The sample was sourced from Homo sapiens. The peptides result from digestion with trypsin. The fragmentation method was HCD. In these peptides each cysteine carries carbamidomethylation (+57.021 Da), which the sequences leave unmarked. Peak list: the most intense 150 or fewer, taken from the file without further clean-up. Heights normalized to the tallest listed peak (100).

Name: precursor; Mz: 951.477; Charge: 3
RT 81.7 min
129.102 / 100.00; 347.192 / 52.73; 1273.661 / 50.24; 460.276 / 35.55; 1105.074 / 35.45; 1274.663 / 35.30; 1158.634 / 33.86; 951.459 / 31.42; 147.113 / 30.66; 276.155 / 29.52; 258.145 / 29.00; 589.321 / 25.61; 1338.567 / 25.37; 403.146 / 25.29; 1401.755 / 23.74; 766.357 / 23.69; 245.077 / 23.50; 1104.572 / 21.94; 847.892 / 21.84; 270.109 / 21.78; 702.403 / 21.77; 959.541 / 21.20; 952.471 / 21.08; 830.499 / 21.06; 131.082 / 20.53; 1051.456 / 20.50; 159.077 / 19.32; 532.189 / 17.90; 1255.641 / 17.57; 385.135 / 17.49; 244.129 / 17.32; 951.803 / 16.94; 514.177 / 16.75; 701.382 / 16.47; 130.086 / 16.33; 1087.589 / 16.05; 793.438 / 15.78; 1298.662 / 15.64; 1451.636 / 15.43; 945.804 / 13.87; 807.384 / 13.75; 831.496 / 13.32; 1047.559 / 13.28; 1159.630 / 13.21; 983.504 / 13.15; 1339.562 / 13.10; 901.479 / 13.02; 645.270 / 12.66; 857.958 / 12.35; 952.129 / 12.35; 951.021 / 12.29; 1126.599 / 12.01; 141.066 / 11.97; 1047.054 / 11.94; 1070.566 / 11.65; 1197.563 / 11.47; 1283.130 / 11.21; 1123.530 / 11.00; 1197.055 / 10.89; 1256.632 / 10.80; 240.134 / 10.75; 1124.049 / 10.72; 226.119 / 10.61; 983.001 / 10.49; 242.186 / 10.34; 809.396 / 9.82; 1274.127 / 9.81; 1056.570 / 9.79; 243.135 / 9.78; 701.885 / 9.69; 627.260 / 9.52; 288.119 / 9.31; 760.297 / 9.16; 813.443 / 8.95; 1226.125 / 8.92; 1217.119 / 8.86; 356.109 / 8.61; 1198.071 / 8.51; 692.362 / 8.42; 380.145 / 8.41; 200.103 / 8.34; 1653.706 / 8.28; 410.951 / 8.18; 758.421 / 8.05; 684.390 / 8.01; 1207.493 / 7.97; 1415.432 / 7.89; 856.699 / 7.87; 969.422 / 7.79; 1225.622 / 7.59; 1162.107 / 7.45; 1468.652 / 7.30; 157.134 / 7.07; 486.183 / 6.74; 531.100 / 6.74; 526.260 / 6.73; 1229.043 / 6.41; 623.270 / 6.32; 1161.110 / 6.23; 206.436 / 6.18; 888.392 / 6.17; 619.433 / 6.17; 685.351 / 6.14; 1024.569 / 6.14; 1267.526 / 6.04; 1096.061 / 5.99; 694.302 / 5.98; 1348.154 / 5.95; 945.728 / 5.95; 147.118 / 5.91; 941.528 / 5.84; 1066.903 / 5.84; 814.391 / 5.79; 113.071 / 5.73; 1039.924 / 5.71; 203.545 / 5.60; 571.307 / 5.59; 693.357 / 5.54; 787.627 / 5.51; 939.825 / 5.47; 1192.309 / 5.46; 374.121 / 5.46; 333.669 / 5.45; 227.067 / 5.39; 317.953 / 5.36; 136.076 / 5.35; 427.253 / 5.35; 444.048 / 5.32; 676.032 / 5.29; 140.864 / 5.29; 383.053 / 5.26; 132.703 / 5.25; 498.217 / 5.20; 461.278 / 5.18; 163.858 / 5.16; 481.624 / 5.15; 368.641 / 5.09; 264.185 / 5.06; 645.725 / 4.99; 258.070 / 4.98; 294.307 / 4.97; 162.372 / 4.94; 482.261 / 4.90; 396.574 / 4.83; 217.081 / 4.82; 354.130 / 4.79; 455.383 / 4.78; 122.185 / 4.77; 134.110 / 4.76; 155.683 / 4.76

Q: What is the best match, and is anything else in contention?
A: GTEDELDKYSEALKDAQEKLELAEK
Match confidence: 99%

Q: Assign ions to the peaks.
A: y1-H2O 129.102; y3 347.192; y11 1273.661; y4 460.276; y19²⁺ 13C 1105.074; y11 13C 1274.663; y10 1158.634; y1 147.113; y2 276.155; y2-H2O 258.145; y5 589.321; b12 1338.567; b4 403.146; y12 1401.755; int(ED) 245.077; y19²⁺ 1104.572; b15²⁺ 847.892; b3-H2O 270.109; y6 702.403; y8 959.541; y7 830.499; a2 131.082; b9 1051.456; b2 159.077; b5 532.189; y11-H2O 1255.641; b4-H2O 385.135; int(DK) 244.129; b5-H2O 514.177; y12²⁺ 701.382; y1-NH3 130.086; y9 1087.589; y14²⁺ 793.438; b13 1451.636; precursor-NH3³⁺ 945.804; y7 13C 831.496; y18²⁺ 13C 1047.559; y10 13C 1159.630; y17²⁺ 13C 983.504; b12 13C 1339.562; y16²⁺ 901.479; b6 645.270; y15²⁺ 857.958; b2-H2O 141.066; y18²⁺ 1047.054; y9-NH3 1070.566; b21²⁺ 13C 1197.563; y22²⁺ 1283.130; b20-H2O²⁺ 1123.530; b21²⁺ 1197.055; b20-NH3²⁺ 1124.049; y17²⁺ 983.001; int(LK) 242.186; y22-H2O²⁺ 1274.127; int(EL) 243.135; y12²⁺ 13C 701.885; b6-H2O 627.260; b3 288.119; b7 760.297; y21²⁺ 13C 1226.125; y21-NH3²⁺ 1217.119; int(EDE-H2O) 356.109; b21²⁺ 13C2 1198.071; int(YSE) 380.145; int(AQ) 200.103; y6-H2O 684.390; y21²⁺ 1225.622; y20²⁺ 1161.110; b8 888.392; b11 1267.526; y19-NH3²⁺ 1096.061; y8-H2O 941.528; y5-H2O 571.307; int(EDE) 374.121; int(ED-H2O) 227.067; Imm-Y 136.076; int(LELA) 427.253; y4 13C 461.278; int(SE) 217.081

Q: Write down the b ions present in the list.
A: b2, b3, b4, b5, b6, b7, b8, b9, b11, b12, b13, b15 and b21.

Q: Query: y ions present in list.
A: y1, y2, y3, y4, y5, y6, y7, y8, y9, y10, y11, y12, y14, y15, y16, y17, y18, y19, y20, y21 and y22.